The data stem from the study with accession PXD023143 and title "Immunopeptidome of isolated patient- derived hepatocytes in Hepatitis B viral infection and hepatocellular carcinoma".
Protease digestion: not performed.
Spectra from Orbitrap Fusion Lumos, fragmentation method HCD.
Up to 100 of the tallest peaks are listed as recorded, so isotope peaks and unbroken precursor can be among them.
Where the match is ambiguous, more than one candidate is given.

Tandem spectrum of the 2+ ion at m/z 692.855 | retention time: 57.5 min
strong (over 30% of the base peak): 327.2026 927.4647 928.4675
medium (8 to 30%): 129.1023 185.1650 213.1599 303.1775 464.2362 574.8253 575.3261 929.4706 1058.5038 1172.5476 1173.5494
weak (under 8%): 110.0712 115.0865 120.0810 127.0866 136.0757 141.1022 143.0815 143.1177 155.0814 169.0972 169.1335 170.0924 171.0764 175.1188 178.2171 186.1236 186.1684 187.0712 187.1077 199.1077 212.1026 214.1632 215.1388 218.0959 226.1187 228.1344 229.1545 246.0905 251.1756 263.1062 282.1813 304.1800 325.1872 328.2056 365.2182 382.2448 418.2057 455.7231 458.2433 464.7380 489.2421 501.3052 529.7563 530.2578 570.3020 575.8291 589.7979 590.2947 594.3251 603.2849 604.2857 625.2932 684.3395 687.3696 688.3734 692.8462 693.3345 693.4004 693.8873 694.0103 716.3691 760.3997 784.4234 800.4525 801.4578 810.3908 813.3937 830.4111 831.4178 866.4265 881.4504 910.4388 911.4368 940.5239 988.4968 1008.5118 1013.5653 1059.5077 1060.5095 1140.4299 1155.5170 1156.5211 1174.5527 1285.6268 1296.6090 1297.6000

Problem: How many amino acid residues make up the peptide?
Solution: The peptide is 12 residues long.

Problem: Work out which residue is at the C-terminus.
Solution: R, that is, arginine.

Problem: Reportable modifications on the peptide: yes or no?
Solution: No, none to report.

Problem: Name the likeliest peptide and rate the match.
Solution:
* VLNMPNLNADQR (99%)

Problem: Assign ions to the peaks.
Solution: 175.1188 -> y1+; 185.1650 -> a2+; 186.1684 -> a2+ 13C; 187.0712 -> internal AD; 212.1026 -> internal PN; 213.1599 -> b2+; 214.1632 -> b2+ 13C; 218.0959 -> internal NM-CO; 228.1344 -> internal LN; 246.0905 -> internal NM; 303.1775 -> y2+; 304.1800 -> y2+ 13C; 325.1872 -> internal PNL; 327.2026 -> b3+; 328.2056 -> b3+ 13C; 418.2057 -> y3+; 455.7231 -> y8-NH3++; 458.2433 -> b4+; 464.2362 -> y8++; 464.7380 -> y8++ 13C; 489.2421 -> y4+; 529.7563 -> y9++; 530.2578 -> y9++ 13C; 603.2849 -> y5+; 604.2857 -> y5+ 13C; 625.2932 -> internal PNLNAD; 684.3395 -> p-NH3++; 716.3691 -> y6+; 830.4111 -> y7+; 831.4178 -> y7+ 13C; 910.4388 -> y8-NH3+; 911.4368 -> y8-NH3+ 13C; 927.4647 -> y8+; 928.4675 -> y8+ 13C; 929.4706 -> y8+ 13C2; 1058.5038 -> y9+; 1059.5077 -> y9+ 13C; 1060.5095 -> y9+ 13C2; 1155.5170 -> y10-NH3+; 1156.5211 -> y10-NH3+ 13C; 1172.5476 -> y10+; 1173.5494 -> y10+ 13C; 1174.5527 -> y10+ 13C2; 1285.6268 -> y11+